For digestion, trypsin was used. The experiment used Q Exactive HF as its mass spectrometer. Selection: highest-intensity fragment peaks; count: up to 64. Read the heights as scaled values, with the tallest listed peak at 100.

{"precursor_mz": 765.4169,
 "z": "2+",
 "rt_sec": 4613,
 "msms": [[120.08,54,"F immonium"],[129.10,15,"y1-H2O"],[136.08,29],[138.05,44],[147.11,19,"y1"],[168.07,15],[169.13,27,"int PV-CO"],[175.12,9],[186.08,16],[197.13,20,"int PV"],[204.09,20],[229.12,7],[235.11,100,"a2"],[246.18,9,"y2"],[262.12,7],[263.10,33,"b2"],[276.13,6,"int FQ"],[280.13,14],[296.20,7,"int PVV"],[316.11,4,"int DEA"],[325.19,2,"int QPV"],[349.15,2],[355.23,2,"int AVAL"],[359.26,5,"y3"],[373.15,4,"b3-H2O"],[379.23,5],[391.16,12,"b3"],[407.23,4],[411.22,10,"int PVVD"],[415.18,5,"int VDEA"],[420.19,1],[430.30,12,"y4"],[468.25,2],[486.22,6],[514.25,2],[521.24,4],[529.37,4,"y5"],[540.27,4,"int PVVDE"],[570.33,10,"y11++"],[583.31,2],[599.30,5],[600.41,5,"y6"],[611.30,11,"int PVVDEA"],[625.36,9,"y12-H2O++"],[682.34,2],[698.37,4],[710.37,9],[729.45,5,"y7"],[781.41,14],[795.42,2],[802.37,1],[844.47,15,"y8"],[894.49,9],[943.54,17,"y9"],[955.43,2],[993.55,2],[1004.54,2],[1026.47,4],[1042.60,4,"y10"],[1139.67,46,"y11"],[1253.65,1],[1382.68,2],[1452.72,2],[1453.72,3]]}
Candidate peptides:
- DFQPVVDEAVALVK 99%
Modifications: none
Theoretical neutral mass: 1528.8137 Da
Error: +3.6 ppm
Intensity explained: 65%
Bonds covered: 12 of 13
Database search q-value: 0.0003
Residues whose order the peaks leave open: D1-F2